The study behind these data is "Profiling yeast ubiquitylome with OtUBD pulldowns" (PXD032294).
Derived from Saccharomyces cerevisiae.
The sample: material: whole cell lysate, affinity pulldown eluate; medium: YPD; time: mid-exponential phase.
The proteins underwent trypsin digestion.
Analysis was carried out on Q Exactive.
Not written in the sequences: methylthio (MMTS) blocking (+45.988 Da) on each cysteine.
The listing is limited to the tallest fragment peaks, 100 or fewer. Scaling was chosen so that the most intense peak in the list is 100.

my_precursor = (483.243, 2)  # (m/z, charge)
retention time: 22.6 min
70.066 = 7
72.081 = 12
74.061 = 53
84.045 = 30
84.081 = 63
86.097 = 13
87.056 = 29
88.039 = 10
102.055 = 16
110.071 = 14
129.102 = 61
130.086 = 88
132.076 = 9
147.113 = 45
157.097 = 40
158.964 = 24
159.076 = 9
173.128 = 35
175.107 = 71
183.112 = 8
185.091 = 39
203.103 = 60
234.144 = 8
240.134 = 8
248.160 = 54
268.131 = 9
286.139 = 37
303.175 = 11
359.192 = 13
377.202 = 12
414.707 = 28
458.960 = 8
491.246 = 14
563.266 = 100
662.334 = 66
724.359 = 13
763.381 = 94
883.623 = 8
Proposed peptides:
1. TTTVGEETK (prob. 99%)
PTMs: none; Calculated monoisotopic mass: 964.4713 Da; From protein: Copper-transporting ATPase (CCC2, P38995); Protein positions: 493-501; Taxon: Saccharomyces cerevisiae; Neutral mass: 964.471 Da
Peaks accounted for: immonium V at 72.081 | a1 at 74.061 | immonium E-H2O at 84.045 | immonium K-NH3 at 84.081 | immonium E at 102.055 | y1-H2O at 129.102 | y1-NH3 at 130.086 | y1 at 147.113 | int. VG at 157.097 | a2 at 175.107 | b2-H2O at 185.091 | b2 at 203.103 | y2 at 248.160 | b3-H2O at 286.139 | y3-H2O at 359.192 | y3 at 377.202 | y5 at 563.266 | y6 at 662.334 | y7 at 763.381